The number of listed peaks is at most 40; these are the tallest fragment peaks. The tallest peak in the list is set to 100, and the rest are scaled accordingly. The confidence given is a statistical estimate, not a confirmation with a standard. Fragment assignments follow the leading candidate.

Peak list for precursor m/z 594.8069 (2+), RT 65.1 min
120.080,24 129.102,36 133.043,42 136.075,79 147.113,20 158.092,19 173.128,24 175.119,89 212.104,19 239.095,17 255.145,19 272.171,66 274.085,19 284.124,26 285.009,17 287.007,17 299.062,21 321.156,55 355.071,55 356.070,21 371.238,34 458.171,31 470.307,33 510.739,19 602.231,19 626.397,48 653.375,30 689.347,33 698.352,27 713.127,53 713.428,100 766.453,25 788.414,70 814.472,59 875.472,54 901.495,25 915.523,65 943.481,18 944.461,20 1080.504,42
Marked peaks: 175.119 y_1 +R, 272.171 y_2 +P, 371.238 y_3 +V, 470.307 y_4 +V, 713.428 y_7 +GSV, 814.472 y_8 +T, 915.523 y_9 +T, 274.085 b_2 +[+42.0106]-AC[+57.0215], 158.092 y_1-NH3, 255.145 y_2-NH3, 458.171 b_4-H2O, 133.043 Imm-C(cam)
Call: [+42.0106]-AC[+57.0215]TTGSVVVPR
ID confidence: secure
Modified residues: acetylation on the N-terminus and carbamidomethylation on C2; Formula: C49H85N15O17S; Cleavages seen: 7 of 10; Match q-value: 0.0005; Observed mass: 1187.599 Da

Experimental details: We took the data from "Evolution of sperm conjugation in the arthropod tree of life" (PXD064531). Recorded for this sample: organism: Lepyronia quadrangularis; material: spermatostyles (pooled from several males); extract: SDS-PAGE gel slice, in-gel tryptic digest; fraction: gel slice 4. Peptides were produced with trypsin as the protease. Instrument for these spectra: Orbitrap Fusion Lumos.